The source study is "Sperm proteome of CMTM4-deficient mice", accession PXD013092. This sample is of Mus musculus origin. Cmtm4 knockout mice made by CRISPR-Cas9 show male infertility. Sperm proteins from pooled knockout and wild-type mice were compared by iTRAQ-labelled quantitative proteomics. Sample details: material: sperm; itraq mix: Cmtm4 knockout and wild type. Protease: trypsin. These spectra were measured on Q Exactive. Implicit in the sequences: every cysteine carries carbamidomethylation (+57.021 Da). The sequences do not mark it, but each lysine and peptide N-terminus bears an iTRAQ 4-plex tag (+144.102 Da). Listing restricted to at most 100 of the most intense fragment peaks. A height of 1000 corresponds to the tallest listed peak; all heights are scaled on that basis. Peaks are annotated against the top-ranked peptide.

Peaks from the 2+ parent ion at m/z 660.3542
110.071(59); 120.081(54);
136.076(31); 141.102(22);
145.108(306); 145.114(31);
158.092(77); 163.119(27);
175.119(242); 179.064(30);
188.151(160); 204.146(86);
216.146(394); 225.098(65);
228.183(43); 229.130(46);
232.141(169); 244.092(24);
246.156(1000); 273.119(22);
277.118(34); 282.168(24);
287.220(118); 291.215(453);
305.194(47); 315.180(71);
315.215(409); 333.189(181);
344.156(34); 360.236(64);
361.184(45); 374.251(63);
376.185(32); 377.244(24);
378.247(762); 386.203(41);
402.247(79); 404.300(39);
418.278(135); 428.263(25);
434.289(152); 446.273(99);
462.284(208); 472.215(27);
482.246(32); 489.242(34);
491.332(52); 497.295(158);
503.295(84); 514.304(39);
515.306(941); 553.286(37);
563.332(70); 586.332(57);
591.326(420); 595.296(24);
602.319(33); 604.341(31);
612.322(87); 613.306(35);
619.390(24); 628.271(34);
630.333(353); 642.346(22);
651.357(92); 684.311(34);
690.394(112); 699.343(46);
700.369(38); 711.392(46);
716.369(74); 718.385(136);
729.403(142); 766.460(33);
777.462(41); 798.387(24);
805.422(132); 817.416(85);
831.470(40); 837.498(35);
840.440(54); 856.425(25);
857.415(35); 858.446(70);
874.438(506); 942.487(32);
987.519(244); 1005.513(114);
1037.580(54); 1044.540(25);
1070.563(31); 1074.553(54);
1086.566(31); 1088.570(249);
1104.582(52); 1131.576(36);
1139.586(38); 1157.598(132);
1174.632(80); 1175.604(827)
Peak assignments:
- 175.119: y1
- 246.156: y2
- 361.184: y3
- 489.242: y4
- 716.369: y6
- 817.416: y7
- 874.438: y8
- 987.519: y9
- 1088.570: y10
- 232.141: b1
- 333.189: b2
- 446.273: b3
- 503.295: b4
- 604.341: b5
- 718.385: b6
- 831.470: b7
- 1074.553: b9
- 158.092: y1-NH3
- 229.130: y2-NH3
- 344.156: y3-NH3
- 472.215: y4-NH3
- 699.343: y6-NH3
- 856.425: y8-H2O
- 857.415: y8-NH3
- 1070.563: y10-H2O
- 315.180: b2-H2O
- 428.263: b3-H2O
- 586.332: b5-H2O
- 700.369: b6-H2O
- 204.146: a1
- 305.194: a2
- 418.278: a3
- 690.394: a6
- 273.119: internal GTN
- 386.203: internal LGTN
- 145.108: intact tag
Match: STLGTNLQDAR, high, 99%
Calculated monoisotopic mass: 1318.6963 Da
Intensity explained: 37%
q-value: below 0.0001
Source protein: SPATA31 subfamily H member 1 (Spata31h1, A0A1W2P6U8)
Position in protein: 2407-2417
Order not shown by the fragments: none